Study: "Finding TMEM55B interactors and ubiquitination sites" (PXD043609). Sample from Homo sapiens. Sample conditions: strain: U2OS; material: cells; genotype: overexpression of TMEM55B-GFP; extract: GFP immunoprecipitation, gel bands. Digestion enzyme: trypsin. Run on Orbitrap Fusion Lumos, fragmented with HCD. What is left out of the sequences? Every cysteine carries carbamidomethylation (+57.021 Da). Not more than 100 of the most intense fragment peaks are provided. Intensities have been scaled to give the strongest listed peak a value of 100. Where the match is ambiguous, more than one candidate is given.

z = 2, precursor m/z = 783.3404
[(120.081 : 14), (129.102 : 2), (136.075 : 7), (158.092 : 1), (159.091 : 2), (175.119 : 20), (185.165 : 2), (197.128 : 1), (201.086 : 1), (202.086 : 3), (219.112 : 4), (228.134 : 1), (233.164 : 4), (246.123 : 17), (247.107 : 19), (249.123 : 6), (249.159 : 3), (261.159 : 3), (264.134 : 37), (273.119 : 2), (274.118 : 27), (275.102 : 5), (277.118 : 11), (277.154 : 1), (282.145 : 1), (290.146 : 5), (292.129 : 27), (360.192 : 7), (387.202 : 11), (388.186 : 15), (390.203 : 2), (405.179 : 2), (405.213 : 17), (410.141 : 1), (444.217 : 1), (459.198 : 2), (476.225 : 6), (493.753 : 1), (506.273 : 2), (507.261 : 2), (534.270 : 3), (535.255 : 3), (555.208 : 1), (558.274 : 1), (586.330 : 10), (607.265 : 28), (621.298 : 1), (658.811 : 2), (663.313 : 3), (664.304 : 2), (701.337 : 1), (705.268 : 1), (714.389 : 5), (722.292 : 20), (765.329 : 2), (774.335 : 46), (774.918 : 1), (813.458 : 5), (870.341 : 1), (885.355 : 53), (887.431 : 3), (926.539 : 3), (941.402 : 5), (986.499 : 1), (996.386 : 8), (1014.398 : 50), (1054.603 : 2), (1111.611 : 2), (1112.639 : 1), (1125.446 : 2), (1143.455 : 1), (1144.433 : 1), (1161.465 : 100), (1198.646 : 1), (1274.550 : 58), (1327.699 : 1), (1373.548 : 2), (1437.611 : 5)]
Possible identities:
1) QYIFEYDMWDR - confident, 99%
Chemical formula: C73H96N16O21S
Calculated monoisotopic mass: 1564.6657 Da
Source protein: Teneurin-3 (TENM3, Q9P273)
Position in protein: 1878-1888
Peak annotations:
m/z 120.08: immonium F
m/z 136.08: immonium Y
m/z 158.09: y1-NH3
m/z 159.09: immonium W
m/z 175.12: y1
m/z 233.16: internal IF-CO
m/z 249.12: internal FE-CO
m/z 249.16: internal YI-CO
m/z 261.16: internal IF
m/z 264.13: a2
m/z 273.12: y2-NH3
m/z 274.12: b2-H2O
m/z 275.10: b2-NH3
m/z 277.12: internal FE
m/z 277.15: internal YI
m/z 290.15: y2
m/z 292.13: b2
m/z 387.20: b3-H2O
m/z 388.19: b3-NH3
m/z 390.20: internal IFE
m/z 405.21: b3
m/z 410.14: internal YDM
m/z 459.20: y3-NH3
m/z 476.23: y3
m/z 534.27: b4-H2O
m/z 535.26: b4-NH3
m/z 555.21: internal FEYD
m/z 607.27: y4
m/z 663.31: b5-H2O
m/z 664.30: b5-NH3
m/z 705.27: y5-NH3
m/z 722.29: y5
m/z 774.34: parent-H2O(2+)
m/z 885.36: y6
m/z 941.40: b7-H2O
m/z 996.39: y7-H2O
m/z 1014.40: y7
m/z 1143.46: y8-H2O
m/z 1144.43: y8-NH3
m/z 1161.47: y8
m/z 1274.55: y9
m/z 1373.55: b10-H2O
m/z 1437.61: y10